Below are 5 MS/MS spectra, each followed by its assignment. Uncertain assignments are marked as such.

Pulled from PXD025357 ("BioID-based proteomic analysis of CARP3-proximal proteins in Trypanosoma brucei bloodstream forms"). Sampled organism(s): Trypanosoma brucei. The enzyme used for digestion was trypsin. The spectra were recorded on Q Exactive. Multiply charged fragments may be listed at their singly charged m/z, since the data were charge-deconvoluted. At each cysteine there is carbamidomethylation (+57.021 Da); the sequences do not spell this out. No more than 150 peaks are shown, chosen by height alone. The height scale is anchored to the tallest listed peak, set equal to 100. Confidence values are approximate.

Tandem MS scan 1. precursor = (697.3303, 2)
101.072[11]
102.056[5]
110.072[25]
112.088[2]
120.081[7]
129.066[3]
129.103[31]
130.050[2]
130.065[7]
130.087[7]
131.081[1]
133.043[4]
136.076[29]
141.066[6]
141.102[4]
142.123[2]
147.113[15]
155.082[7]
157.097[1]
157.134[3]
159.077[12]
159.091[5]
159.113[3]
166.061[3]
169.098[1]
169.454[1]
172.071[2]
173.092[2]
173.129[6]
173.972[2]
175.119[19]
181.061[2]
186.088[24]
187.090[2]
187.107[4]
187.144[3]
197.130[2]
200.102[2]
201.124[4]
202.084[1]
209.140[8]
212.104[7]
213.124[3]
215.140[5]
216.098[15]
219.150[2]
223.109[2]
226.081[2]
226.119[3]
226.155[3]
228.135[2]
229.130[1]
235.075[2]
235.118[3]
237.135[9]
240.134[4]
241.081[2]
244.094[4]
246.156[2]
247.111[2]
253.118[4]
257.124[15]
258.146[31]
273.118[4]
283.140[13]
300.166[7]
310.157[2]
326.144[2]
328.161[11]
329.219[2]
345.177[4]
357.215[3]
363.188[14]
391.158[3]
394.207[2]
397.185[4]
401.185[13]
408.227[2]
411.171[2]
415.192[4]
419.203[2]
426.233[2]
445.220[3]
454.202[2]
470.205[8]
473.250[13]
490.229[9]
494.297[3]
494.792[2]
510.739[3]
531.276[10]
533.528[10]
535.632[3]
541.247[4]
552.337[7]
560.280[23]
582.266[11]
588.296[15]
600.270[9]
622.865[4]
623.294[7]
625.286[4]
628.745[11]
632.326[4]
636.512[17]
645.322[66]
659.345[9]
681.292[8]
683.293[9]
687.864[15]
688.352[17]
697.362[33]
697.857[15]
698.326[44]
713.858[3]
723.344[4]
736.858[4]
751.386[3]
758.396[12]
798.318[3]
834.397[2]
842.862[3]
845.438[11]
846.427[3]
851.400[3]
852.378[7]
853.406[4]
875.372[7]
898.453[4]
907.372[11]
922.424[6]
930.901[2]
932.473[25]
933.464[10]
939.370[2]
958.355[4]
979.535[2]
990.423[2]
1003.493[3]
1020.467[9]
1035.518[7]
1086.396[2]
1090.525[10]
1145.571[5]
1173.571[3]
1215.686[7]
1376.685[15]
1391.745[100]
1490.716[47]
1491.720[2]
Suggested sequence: GVM[Oxidation]SASSLGGPASEK
Match confidence: fairly confident
PTMs: oxidation on M3
Share of listed intensity explained: 24%
Protein's organism: Trypanosoma brucei
Peak labels: E immonium at 102.06 | a2 at 129.10 | y1-NH3 at 130.09 | y1 at 147.11 | b2 at 157.10 | internal GGP at 212.10 | internal GPA at 226.12 | internal LGG at 228.14 | b3-CH4SO at 240.13 | y2-H2O at 258.15 | internal GGPA at 283.14 | y3-H2O at 345.18 | y3 at 363.19 | b4 at 391.16 | y5 at 531.28 | y6 at 588.30 | y7 at 645.32 | y8 at 758.40 | y9 at 845.44 | y10 at 932.47 | y11 at 1003.49 | y12 at 1090.53 | y13-CH4SO at 1173.57

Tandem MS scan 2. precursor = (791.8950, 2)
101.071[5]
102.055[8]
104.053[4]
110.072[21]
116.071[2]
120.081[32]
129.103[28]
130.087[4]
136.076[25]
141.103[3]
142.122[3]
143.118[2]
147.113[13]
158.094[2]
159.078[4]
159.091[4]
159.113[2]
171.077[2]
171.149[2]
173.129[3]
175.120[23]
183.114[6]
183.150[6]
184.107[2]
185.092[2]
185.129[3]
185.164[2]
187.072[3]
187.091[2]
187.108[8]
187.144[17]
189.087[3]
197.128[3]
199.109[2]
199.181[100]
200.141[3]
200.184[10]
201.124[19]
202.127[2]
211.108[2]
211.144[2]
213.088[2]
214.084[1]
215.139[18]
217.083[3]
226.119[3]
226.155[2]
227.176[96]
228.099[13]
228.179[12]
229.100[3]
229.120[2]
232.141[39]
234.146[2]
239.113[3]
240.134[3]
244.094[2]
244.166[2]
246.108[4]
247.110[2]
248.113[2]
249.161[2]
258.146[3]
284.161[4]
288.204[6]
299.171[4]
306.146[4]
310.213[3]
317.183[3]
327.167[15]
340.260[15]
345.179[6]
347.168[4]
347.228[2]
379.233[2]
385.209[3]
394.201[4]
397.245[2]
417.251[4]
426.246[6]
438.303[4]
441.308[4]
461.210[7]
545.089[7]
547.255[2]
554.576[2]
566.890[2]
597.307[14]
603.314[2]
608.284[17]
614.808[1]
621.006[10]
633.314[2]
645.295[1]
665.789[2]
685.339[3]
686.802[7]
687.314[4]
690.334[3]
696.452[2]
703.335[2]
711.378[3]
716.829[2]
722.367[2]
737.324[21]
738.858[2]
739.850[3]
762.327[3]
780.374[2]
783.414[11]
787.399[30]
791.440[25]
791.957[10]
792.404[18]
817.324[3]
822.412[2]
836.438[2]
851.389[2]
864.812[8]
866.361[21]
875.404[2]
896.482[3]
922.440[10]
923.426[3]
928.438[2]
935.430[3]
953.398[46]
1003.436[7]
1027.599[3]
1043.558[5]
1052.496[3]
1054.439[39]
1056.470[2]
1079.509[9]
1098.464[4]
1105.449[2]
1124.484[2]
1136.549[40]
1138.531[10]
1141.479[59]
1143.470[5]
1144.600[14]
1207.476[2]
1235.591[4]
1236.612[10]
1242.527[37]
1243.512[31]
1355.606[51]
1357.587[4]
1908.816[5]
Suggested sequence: IILTSTSEEFNDGR as its M+1 isotope
Match confidence: confident
PTMs: none
Share of listed intensity explained: 50%
Protein's organism: Trypanosoma brucei
Peak labels: E immonium at 102.06 | F immonium at 120.08 | y1-NH3 at 158.09 | internal TS-H2O at 171.08 | y1 at 175.12 | internal LT-CO at 187.14 | internal TS at 189.09 | internal LT-H2O at 197.13 | a2 at 199.18 | a2 isotope at 200.18 | internal LT at 215.14 | internal SE at 217.08 | b2 at 227.18 | b2 isotope at 228.18 | y2 at 232.14 | b3 at 340.26 | y3 at 347.17 | b4 at 441.31 | y4 at 461.21 | y5 at 608.28 | y6 at 737.32 | y7 at 866.36 | y8 at 953.40 | y9 at 1054.44 | y10 at 1141.48 | y11 at 1242.53 | y12 at 1355.61

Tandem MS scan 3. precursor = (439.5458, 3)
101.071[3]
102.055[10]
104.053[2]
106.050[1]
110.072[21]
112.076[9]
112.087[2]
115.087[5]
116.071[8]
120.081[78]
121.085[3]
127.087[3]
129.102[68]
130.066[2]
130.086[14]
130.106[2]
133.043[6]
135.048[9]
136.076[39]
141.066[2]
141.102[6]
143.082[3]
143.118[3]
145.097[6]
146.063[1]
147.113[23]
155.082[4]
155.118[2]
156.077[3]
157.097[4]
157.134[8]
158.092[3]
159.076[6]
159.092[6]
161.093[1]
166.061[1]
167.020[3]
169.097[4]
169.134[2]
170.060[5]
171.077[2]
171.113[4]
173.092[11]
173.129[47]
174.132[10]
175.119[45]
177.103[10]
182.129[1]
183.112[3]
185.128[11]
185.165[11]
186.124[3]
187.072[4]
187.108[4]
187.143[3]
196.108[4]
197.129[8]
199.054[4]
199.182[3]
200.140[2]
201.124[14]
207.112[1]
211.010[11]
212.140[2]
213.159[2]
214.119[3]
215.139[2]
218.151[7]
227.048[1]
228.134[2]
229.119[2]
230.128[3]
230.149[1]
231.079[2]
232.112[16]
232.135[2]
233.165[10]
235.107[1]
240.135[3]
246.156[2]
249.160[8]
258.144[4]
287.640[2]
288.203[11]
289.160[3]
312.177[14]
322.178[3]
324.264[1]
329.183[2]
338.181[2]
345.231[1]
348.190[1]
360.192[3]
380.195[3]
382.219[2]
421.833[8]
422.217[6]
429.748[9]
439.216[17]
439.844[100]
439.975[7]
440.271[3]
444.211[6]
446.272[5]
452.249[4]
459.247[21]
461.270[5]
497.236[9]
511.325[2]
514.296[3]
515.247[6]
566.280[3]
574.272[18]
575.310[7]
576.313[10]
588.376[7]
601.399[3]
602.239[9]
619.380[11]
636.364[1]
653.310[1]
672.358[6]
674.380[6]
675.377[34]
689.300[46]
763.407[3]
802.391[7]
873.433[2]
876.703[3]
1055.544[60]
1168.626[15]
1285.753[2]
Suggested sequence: KT[Formyl]ADALDDFHR
Match confidence: leaning
Runners-up: K[Formyl]TADALDDFHR [doubtful]
Protein's organism: Trypanosoma brucei
Peak labels for the leading candidate: H immonium at 110.07 | R-NH3 immonium at 112.09 | F immonium at 120.08 | F immonium isotope at 121.09 | y1-NH3 at 158.09 | y1 at 175.12 | y3 2+ at 230.13 | a2 at 230.15 | b2-H2O at 240.14 | b2 at 258.14 | y4 2+ at 287.64 | y2 at 312.18 | b3 at 329.18 | b4 at 444.21 | y3 at 459.25 | b5-H2O at 497.24 | b5 at 515.25 | y4 at 574.27 | y5 at 689.30 | y6 at 802.39 | y7 at 873.43

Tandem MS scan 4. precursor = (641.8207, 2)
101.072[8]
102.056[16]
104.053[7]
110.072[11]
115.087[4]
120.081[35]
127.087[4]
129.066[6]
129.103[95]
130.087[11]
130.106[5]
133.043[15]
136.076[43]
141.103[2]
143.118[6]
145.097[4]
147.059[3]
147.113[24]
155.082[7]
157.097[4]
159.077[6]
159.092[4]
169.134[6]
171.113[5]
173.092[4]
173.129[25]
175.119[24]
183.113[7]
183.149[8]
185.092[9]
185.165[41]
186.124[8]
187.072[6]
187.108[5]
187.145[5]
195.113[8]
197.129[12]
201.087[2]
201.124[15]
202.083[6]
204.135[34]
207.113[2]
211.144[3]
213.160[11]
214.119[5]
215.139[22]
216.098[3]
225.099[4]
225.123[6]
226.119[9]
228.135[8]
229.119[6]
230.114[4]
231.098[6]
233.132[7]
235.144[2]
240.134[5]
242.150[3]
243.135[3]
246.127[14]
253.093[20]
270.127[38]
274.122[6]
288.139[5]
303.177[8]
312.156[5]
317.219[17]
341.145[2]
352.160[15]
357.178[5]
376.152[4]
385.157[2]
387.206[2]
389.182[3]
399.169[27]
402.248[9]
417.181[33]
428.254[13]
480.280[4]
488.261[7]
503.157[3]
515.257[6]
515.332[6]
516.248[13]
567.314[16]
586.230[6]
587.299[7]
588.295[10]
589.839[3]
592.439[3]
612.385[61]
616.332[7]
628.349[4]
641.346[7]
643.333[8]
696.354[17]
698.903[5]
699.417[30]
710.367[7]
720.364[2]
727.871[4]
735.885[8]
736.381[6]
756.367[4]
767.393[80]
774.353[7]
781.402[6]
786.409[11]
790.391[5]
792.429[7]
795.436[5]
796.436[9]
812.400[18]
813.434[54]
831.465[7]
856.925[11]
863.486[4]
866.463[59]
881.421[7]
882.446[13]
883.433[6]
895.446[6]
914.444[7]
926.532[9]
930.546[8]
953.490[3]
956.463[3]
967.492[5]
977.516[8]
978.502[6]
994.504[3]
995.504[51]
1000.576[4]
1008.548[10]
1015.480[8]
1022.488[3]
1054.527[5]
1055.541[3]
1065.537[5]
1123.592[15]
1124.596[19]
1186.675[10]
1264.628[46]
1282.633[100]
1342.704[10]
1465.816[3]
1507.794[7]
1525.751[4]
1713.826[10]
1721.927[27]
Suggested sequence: [Formyl]-MKEVAESYLGK
Match confidence: fairly confident
PTMs: formylation on the N-terminus
Share of listed intensity explained: 41%
Protein's organism: Trypanosoma brucei
Peak labels: E immonium at 102.06 | M immonium at 104.05 | y1-H2O at 129.10 | y1-NH3 at 130.09 | y1-H2O isotope at 130.11 | Y immonium at 136.08 | y1 at 147.11 | y2-H2O at 186.12 | y2-NH3 at 187.11 | y2 at 204.14 | b2-H2O at 270.13 | b2 at 288.14 | y3 at 317.22 | a3 at 389.18 | b3-H2O at 399.17 | b3 at 417.18 | internal KEVA at 428.25 | y4 at 480.28 | b4 at 516.25 | y5 at 567.31 | y6 at 696.35 | y7 at 767.39 | y8 at 866.46 | y9 at 995.50 | y10 at 1123.59 | y10 isotope at 1124.60 | p at 1282.63

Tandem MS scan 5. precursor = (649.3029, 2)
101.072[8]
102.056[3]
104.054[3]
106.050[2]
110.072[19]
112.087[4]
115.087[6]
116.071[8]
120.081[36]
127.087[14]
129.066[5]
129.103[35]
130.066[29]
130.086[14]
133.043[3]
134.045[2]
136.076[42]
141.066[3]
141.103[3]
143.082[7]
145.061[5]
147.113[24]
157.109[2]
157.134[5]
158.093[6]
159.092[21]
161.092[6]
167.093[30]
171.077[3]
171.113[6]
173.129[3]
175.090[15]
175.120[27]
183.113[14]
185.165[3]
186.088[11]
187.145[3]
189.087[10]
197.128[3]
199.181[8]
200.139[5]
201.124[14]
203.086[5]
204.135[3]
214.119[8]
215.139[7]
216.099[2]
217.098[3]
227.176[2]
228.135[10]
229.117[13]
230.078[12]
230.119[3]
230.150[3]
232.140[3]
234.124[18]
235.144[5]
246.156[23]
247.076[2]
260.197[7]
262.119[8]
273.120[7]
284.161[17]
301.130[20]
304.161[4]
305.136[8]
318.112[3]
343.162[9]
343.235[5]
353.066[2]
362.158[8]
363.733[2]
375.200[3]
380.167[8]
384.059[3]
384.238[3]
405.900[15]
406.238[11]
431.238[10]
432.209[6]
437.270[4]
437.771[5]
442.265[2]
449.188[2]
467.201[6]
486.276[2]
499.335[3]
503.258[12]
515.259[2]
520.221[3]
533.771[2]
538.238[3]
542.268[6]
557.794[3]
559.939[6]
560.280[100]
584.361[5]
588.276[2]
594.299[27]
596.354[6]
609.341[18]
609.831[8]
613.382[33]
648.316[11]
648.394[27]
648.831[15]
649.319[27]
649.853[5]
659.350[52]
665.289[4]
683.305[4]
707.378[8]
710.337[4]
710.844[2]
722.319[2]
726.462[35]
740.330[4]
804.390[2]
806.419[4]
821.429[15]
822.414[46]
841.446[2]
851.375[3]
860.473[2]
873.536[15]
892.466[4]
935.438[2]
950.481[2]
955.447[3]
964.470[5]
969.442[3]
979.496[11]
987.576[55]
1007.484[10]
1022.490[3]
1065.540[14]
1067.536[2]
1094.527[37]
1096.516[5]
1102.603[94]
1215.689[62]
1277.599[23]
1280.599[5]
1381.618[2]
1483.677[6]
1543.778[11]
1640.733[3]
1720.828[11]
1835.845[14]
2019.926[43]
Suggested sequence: AMDSANLYAQGR as its M+1 isotope
Match confidence: fairly confident
PTMs: none
Share of listed intensity explained: 13%
Protein's organism: Trypanosoma brucei
Peak labels: Q immonium at 101.07 | M immonium at 104.05 | R-NH3 immonium at 112.09 | Y immonium at 136.08 | y1-H2O at 157.11 | y1-NH3 at 158.09 | a2 at 175.09 | y1 at 175.12 | b2 at 203.09 | y2 at 232.14 | b3 at 318.11 | y4 at 431.24 | y5 at 594.30 | y7 at 821.43 | y8 at 892.47 | y9 at 979.50 | y10 at 1094.53